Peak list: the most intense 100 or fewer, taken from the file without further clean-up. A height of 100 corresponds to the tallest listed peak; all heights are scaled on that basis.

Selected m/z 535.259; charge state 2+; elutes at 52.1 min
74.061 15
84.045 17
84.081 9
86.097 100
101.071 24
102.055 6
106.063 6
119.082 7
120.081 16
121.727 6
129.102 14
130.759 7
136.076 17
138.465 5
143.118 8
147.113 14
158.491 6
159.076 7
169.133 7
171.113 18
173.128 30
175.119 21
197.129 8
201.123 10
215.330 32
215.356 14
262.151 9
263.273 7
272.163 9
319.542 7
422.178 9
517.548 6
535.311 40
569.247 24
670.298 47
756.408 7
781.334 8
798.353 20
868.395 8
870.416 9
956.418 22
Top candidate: LGTQTFC(cam)SR (very strong, 99%)
Modified residues: carbamidomethylation on C7
Elemental formula: C44H72N14O15S
Theoretical neutral mass: 1068.5022 Da
Share of listed intensity explained: 57%
Backbone bonds with an ion: 8 of 8
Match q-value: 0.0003
Organism: Homo sapiens
Precursor neutral mass: 1068.503 Da
Order taken from the database: none
Assigned peaks: 74.06 = immonium T | 84.05 = immonium Q-NH3 | 86.10 = immonium L/I | 101.07 = immonium Q | 120.08 = immonium F | 143.12 = a2 | 159.08 = int GT | 171.11 = b2 | 175.12 = y1 | 262.15 = y2 | 272.16 = b3 | 422.18 = y3 | 569.25 = y4 | 670.30 = y5 | 781.33 = y6-NH3 | 798.35 = y6 | 956.42 = y8

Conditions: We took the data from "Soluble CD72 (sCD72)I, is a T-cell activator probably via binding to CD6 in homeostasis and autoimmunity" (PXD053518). Organism(s): Homo sapiens. Sample conditions: material: activated CD4+ T cells; clinical group: healthy; extract: anti-V5 immunoprecipitation, in-gel tryptic digest. The proteins underwent trypsin digestion. The instrument in this experiment was Q Exactive HF; ions were fragmented by HCD.